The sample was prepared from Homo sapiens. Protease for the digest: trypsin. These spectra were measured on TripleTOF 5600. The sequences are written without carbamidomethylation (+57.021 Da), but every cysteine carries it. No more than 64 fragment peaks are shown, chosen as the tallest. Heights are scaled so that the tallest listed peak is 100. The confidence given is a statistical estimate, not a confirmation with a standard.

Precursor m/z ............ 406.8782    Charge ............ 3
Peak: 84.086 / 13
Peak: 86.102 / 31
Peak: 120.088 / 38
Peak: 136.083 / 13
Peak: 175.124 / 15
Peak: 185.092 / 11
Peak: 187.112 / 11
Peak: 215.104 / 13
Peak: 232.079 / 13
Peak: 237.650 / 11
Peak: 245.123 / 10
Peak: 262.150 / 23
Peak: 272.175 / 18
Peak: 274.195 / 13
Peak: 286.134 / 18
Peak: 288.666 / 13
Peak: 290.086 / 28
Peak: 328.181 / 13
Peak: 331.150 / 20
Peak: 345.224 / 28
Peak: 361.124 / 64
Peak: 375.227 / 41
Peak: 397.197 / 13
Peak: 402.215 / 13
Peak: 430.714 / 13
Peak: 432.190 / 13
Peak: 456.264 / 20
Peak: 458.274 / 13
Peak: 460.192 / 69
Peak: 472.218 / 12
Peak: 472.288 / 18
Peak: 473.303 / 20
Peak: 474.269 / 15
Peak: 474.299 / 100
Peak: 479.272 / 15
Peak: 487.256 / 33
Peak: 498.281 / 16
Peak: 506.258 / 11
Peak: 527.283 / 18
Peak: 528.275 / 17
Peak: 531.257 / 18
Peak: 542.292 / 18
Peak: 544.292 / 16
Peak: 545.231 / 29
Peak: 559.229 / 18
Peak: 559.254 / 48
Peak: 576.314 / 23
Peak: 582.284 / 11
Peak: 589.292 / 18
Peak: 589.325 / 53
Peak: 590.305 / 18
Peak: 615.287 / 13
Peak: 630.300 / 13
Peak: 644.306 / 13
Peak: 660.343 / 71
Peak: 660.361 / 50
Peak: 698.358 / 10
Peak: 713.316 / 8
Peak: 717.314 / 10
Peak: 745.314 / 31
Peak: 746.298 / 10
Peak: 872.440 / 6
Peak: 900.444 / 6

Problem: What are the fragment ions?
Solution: y3 +LDK (375.227); y4 +V (474.299); y4^2 (237.650); y5 +D (589.325); y6 +A (660.361); b2 +CE (290.086); b3 +A (361.124); b4 +V (460.192); b5 +V (559.254); b6 +A (630.300); b7 +D (745.314); y9-H2O^2 (456.264)

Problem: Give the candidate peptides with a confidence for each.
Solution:
- CEAVVADVLDK (0.90)

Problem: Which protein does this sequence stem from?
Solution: Peroxisomal multifunctional enzyme type 2 (HSD17B4, P51659), residues 425 to 435.

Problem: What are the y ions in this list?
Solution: y3, y4, y5 and y6.

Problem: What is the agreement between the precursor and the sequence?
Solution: The computed m/z is 406.8727; the error is therefore +13.6 ppm.

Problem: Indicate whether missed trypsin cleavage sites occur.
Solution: None were missed.